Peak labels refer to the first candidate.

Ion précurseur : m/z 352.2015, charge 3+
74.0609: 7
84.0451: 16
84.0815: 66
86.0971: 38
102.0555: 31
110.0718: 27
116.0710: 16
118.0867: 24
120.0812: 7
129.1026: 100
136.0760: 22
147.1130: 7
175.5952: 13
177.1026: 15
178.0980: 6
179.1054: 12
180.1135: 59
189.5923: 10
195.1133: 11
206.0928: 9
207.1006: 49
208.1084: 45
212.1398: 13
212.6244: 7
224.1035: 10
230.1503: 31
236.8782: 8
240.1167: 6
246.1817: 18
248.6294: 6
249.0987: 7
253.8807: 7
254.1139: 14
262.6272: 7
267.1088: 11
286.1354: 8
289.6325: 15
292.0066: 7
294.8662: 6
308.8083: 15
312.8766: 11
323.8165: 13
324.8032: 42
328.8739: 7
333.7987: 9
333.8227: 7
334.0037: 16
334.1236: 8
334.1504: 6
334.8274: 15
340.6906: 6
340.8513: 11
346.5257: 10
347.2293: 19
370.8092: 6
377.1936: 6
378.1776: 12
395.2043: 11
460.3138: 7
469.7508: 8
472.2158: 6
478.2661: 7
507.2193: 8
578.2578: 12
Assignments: 84.0815 -> immonium K-NH3, 86.0971 -> immonium L/I, 102.0555 -> immonium E, 230.1503 -> a2, 110.0718 -> immonium H, 118.0867 -> y1, 347.2293 -> y3, 246.1817 -> y2, 84.0451 -> immonium E-H2O, 289.6325 -> b5-NH3++, 254.1139 -> b4-NH3++, 578.2578 -> b5-NH3, 378.1776 -> b3-NH3, 395.2043 -> b3, 189.5923 -> b3-NH3++, 346.5257 -> prec-NH3+++, 507.2193 -> b4-NH3, 460.3138 -> y4, 74.0609 -> immonium T, 262.6272 -> b4++, 377.1936 -> b3-H2O
Suggested sequence: KEHEAITKV
Estimated confidence: high
Modified residues: none
Precursor mass error: +0.8 ppm
Bond coverage: 6 of 8
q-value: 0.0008
Protein's organism: Homo sapiens
Precursor neutral mass: 1053.583 Da
Residues whose order the peaks leave open: K1-H3

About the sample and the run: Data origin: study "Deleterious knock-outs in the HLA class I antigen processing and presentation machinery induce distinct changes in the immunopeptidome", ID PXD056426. The specimen is from Homo sapiens. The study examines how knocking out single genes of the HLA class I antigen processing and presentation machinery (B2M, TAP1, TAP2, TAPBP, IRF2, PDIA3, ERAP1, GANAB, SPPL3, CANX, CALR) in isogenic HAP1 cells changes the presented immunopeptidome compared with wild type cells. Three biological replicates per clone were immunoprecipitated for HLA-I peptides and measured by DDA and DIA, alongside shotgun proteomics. Experimental condition: strain: HAP1; material: cultured cells; extract: HLA class I immunopeptides (W6/32 immunoprecipitation). No digest: the peptides were measured without adding a protease. Measured on Q Exactive HF (HCD).